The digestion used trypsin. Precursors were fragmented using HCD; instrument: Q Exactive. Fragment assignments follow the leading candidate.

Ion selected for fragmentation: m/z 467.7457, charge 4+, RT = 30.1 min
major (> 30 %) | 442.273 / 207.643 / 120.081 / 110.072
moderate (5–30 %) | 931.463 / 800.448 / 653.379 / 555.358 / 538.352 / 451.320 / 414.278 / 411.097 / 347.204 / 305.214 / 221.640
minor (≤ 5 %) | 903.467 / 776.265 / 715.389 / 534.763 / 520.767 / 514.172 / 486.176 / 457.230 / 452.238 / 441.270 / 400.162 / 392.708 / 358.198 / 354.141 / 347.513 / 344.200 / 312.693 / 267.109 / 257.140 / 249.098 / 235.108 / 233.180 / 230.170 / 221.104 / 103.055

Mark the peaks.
[(110.072, "immonium H"), (120.081, "immonium F"), (221.640, "b1 2+"), (249.098, "EH-H2O internal"), (267.109, "EH internal"), (305.214, "whole tag"), (354.141, "SEH internal"), (358.198, "b3 2+"), (392.708, "b4-H2O 2+"), (400.162, "HFD internal"), (414.278, "a1"), (442.273, "b1"), (451.320, "y1"), (457.230, "b5-H2O 2+"), (514.172, "C[Carbamidomethyl]SEH internal"), (534.763, "b6 2+"), (538.352, "y2"), (555.358, "b2"), (653.379, "y3"), (715.389, "b3"), (800.448, "y4"), (903.467, "a5"), (931.463, "b5")]

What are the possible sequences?
[TMTpro]-HIC[Carbamidomethyl]SEHFDSK[TMTpro], 99%

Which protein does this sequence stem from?
26S proteasome non-ATPase regulatory subunit 2 (PSMD2, Q13200), residues 614 to 623.